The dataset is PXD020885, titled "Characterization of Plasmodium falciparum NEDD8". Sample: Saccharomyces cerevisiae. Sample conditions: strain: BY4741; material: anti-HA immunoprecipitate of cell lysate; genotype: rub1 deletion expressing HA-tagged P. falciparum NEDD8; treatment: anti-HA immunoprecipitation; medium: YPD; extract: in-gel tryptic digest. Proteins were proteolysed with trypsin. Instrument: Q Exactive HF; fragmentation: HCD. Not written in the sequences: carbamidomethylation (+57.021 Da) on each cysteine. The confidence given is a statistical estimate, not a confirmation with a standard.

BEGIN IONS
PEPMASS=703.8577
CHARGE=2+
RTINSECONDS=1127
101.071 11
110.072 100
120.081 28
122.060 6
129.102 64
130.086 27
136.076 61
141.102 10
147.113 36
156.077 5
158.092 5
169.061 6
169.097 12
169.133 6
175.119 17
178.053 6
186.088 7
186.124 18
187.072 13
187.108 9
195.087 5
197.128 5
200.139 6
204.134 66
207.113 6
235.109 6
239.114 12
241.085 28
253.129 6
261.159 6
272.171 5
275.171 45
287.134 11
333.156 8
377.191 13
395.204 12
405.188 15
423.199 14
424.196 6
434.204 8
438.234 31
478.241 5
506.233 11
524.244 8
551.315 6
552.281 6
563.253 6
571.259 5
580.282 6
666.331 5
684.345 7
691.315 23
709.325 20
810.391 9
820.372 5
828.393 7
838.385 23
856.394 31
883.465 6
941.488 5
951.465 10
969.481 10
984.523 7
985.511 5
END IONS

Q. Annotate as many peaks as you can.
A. y1 +K (147.113), y2 +G (204.134), y3 +A (275.171), y4 +Y (438.234), y5 +I (551.315), y8 +GQF (883.465), y9 +T (984.523), b2 +EG (187.072), b4 +VH (423.199), b5 +T (524.244), b7 +GQ (709.325), b8 +F (856.394), b9 +I (969.481), y1-H2O (129.102), y1-NH3 (130.086), y2-H2O (186.124), y2-NH3 (187.108), y10-H2O++ (552.281), b2-H2O (169.061), b4-H2O (405.188), b5-H2O (506.233), b6-H2O (563.253), b7-H2O (691.315), b8-H2O (838.385), b9-H2O (951.465), a4 (395.204), a8 (828.393), a9 (941.488), int GQ-CO (158.092), int GQ (186.088), int YA-CO (207.113), int YA (235.109), int HT (239.114), int FI (261.159), int TGQ (287.134), int GQF (333.156), int HTGQ (424.196), int TGQF (434.204), immonium Q (101.071), immonium H (110.072), immonium F (120.081), immonium Y (136.076)

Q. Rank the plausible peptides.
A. EGVHTGQFIYAGK - 99%

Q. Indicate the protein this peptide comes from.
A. Large ribosomal subunit protein uL2B (RPL2B, P0CX46), residues 80 to 92.

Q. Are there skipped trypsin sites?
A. Missed cleavages: none.

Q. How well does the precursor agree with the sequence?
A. From the calculated m/z, 703.8568, an error of +1.3 ppm follows.